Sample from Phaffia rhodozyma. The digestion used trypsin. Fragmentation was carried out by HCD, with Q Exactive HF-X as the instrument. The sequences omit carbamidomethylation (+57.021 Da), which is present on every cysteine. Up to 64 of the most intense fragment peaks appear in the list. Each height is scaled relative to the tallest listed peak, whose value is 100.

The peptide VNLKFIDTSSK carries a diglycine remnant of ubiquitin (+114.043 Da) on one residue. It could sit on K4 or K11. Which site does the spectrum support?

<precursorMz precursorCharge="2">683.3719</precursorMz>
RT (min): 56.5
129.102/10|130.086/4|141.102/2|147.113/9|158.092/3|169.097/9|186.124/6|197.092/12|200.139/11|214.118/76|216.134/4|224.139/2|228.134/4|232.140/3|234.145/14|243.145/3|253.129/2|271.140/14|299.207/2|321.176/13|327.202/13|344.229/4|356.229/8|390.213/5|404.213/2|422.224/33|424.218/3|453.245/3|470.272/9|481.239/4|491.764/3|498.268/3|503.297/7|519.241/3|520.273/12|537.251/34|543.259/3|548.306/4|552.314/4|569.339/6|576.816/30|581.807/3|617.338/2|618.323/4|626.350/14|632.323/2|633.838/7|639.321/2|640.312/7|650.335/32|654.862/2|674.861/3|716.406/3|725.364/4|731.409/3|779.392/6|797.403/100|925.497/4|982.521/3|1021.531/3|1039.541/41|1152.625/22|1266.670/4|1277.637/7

The modification is on K4: VNLK(gg)FIDTSSK. The observation of y4 at 422.224, y5 at 537.251 and y7 at 797.403 is consistent with K4 and inconsistent with K11.

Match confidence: 99%
Ion assignments: 129.102 y1-18; 130.086 y1-17; 147.113 y1; 186.124 a2; 197.092 b2-17; 200.139 int NL-28; 214.118 b2; 216.134 y2-18; 228.134 int NL; 234.145 y2; 299.207 a3; 321.176 y3; 327.202 b3; 356.229 int LK(gg); 390.213 int K(gg)F; 404.213 y4-18; 422.224 y4; 470.272 int NLK(gg); 503.297 int LK(gg)F; 519.241 y5-18; 520.273 y8^2+; 537.251 y5; 552.314 b4-17; 569.339 b4; 576.816 y9^2+; 617.338 int NLK(gg)F; 618.323 int K(gg)FID; 632.323 y6-18; 633.838 y10^2+; 650.335 y6; 674.861 precursor-17^2+; 716.406 b5; 779.392 y7-18; 797.403 y7; 1021.531 y8-18; 1039.541 y8; 1152.625 y9; 1266.670 y10